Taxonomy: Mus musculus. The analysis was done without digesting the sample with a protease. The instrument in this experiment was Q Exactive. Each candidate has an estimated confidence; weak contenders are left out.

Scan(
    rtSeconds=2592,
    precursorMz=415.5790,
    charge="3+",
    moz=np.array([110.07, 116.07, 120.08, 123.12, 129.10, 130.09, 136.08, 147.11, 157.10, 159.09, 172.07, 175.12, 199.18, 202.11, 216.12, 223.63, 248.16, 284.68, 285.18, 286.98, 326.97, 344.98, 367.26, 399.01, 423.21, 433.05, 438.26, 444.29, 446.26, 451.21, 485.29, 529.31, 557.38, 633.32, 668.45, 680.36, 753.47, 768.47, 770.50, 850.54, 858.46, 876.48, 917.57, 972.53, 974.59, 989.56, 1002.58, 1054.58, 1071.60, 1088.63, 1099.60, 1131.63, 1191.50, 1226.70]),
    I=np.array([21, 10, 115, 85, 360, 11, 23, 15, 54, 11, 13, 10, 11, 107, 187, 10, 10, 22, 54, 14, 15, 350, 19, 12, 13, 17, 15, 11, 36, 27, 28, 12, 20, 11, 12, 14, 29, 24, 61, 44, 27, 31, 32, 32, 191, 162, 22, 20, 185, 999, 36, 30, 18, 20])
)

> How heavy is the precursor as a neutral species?
In daltons, 1243.715, from (m/z − 1.00728) × 3.

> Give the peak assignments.
120.08: Imm-F
129.10: a2
157.10: b2
172.07: internal NG
444.29: y4
557.38: y5
753.47: y7-17
770.50: y7
858.46: b9
917.57: y8
974.59: y9
1071.60: y10-17
1088.63: y10

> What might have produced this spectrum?
GVNGFGRIGRLV
Reliability: confident